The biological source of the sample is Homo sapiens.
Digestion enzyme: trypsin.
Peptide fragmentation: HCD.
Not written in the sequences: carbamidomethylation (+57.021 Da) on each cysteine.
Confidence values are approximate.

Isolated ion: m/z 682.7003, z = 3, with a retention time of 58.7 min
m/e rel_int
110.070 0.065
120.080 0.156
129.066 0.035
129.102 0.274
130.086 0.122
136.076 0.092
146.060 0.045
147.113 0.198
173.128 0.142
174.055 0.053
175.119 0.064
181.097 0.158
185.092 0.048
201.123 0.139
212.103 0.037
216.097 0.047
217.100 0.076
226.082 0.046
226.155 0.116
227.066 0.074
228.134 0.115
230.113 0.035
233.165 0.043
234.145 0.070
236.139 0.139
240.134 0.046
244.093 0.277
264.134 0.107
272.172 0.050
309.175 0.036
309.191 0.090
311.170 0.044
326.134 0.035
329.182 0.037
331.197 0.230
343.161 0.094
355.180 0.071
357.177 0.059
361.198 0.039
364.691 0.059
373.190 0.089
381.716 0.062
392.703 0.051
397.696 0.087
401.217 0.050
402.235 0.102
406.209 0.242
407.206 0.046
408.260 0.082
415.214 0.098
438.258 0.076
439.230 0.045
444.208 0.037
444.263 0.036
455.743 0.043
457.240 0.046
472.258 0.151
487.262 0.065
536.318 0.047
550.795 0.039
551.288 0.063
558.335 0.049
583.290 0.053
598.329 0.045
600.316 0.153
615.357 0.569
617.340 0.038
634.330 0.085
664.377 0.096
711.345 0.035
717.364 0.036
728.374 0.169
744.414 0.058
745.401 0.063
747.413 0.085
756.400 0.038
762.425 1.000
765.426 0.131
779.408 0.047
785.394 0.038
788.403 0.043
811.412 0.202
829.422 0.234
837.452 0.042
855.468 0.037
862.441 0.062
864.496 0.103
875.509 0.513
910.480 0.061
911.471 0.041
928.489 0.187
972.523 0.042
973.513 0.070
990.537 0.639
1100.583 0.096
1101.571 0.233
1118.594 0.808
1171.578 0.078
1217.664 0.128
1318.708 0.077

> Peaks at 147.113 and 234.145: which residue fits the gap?
Difference 87.032, in line with serine (S) (residue mass 87.032).

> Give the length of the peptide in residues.
Residue count: 18.

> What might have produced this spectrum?
#1 M[Oxidation]PKVQQTVQDLFGRAPSK - 99%

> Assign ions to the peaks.
120.080 [imm(F)] | 129.102 [y1-H2O+] | 130.086 [y1-NH3+] | 147.113 [y1+] | 173.128 [int. TV-CO] | 181.097 [b2-CH4SO+] | 185.092 [int. PS] | 201.123 [int. TV] | 212.103 [int. QT-H2O] | 216.097 [int. QD-CO] | 217.100 [a2+] | 226.155 [int. PK] | 228.134 [int. VQ] | 230.113 [int. QT] | 234.145 [y2+] | 244.093 [int. QD] | 309.191 [b3-CH4SO+] | 311.170 [int. QTV-H2O] | 329.182 [int. QTV] | 331.197 [y3+] | 343.161 [int. VQD] | 355.180 [b3-H2O+] | 357.177 [int. QDL] | 361.198 [int. FGR] | 364.691 [b6++] | 373.190 [b3+] | 381.716 [y7++] | 402.235 [y4+] | 406.209 [b7-H2O++] | 408.260 [b4-CH4SO+] | 415.214 [b7++] | 438.258 [y8++] | 444.208 [int. TVQD] | 444.263 [a4+] | 455.743 [b8-H2O++] | 457.240 [int. VQQT] | 472.258 [b4+] | 487.262 [y9-NH3++] | 536.318 [b5-CH4SO+] | 550.795 [y10-H2O++] | 551.288 [y10-NH3++] | 558.335 [y5+] | 583.290 [b5-NH3+] | 598.329 [y6-NH3+] | 600.316 [b5+] | 615.357 [y6+] | 664.377 [b6-CH4SO+] | 711.345 [b6-NH3+] | 728.374 [b6+] | 744.414 [y7-H2O+] | 745.401 [y7-NH3+] | 762.425 [y7+] | 765.426 [b7-CH4SO+] | 779.408 [y14-NH3++] | 811.412 [b7-H2O+] | 829.422 [b7+] | 837.452 [y15++] | 864.496 [b8-CH4SO+] | 875.509 [y8+] | 910.480 [b8-H2O+] | 911.471 [b8-NH3+] | 928.489 [b8+] | 972.523 [y9-H2O+] | 973.513 [y9-NH3+] | 990.537 [y9+] | 1100.583 [y10-H2O+] | 1101.571 [y10-NH3+] | 1118.594 [y10+] | 1171.578 [b10+] | 1217.664 [y11+] | 1318.708 [y12+]

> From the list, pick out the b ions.
b3, b4, b5, b6, b7, b8 and b10.

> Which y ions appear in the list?
y1, y2, y3, y4, y5, y6, y7, y8, y9, y10, y11, y12 and y15.

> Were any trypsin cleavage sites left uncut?
2 in total, after K3 and R14.

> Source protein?
Stress-70 protein, mitochondrial (HSPA9, P38646), residues 392 to 409.